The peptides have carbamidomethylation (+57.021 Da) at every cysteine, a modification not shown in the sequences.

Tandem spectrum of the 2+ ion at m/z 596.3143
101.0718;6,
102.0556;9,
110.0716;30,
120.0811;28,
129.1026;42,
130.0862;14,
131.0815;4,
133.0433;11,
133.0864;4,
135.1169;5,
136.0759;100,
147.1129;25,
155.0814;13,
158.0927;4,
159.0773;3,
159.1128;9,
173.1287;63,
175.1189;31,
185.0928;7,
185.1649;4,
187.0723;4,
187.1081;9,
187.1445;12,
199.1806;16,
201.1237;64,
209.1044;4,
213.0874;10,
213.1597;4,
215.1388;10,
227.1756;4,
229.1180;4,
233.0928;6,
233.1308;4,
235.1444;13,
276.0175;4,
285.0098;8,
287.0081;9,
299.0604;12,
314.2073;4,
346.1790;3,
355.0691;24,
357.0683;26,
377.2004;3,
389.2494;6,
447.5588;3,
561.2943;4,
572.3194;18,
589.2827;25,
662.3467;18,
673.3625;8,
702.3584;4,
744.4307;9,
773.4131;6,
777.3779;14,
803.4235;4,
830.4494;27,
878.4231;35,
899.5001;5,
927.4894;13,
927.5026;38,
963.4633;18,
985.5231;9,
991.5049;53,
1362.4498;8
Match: TVLTDTSGIER
Certainty: secure
Other contenders: none in contention
Modified residues: none | Matched intensity: 30% | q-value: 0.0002 | Taxon: Trypanosoma brucei | Residues whose order the peaks leave open: T1-V2, S7-E10
Fragment assignments:
201.1237 → b2
173.1287 → a2
991.5049 → y9
878.4231 → y8
175.1189 → y1
662.3467 → y6
777.3779 → y7
102.0556 → immonium E
561.2943 → y5
314.2073 → b3
158.0927 → y1-NH3

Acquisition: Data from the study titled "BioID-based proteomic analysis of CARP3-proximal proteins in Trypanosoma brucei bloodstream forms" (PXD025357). The sample material stems from Trypanosoma brucei. The sample: material: cells; time: bloodstream form. Enzyme: trypsin. MS instrument: Q Exactive. Processing: isotope clusters collapsed and converted to charge 1; other peaks left as measured.